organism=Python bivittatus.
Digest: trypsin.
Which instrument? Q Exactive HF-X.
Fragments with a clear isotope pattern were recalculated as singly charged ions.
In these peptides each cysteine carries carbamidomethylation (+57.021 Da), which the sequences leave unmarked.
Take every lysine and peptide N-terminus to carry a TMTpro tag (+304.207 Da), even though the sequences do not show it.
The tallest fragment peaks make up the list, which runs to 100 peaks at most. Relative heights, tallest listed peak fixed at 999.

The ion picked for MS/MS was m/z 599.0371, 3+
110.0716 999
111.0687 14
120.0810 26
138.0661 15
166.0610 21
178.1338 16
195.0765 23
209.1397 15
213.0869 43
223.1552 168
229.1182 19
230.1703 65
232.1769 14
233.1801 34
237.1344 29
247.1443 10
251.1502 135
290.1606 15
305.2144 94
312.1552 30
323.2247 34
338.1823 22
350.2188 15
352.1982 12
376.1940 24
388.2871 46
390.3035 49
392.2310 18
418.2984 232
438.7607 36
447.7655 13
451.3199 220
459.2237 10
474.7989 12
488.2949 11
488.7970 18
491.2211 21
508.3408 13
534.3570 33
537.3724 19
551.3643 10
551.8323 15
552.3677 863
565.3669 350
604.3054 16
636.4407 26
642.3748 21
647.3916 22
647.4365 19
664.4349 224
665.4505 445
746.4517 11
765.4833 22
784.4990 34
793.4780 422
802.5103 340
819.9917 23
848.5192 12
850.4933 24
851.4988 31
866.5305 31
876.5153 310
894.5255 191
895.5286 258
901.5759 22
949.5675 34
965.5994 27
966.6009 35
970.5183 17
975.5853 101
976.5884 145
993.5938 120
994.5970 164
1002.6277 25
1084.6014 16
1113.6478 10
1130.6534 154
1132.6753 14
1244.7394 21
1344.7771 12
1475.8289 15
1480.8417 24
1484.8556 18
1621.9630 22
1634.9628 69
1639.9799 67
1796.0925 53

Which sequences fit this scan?
LFVETVHITK
Match probability: 99%

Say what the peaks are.
y1: 451.3199
y2: 552.3677
y3: 665.4505
y4: 802.5103
y5: 901.5759
y6: 1002.6277
b1: 418.2984
b2: 565.3669
b3: 664.4349
b4: 793.4780
b5: 894.5255
b6: 993.5938
b7: 1130.6534
b9: 1344.7771
y2-H2O: 534.3570
y3-H2O: 647.4365
y4-H2O: 784.4990
b5-H2O: 876.5153
b6-H2O: 975.5853
a1: 390.3035
a2: 537.3724
a3: 636.4407
a4: 765.4833
a5: 866.5305
a6: 965.5994
internal VH-CO: 209.1397
internal HI-CO: 223.1552
internal VE: 229.1182
internal VH: 237.1344
internal FV: 247.1443
internal HI: 251.1502
internal TVH: 338.1823
internal VHI: 350.2188
internal HIT: 352.1982
immonium H: 110.0716
immonium F: 120.0810
cleaved tag: 305.2144

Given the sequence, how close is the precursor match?
Since the calculated m/z is 599.0373, the error works out to -0.3 ppm.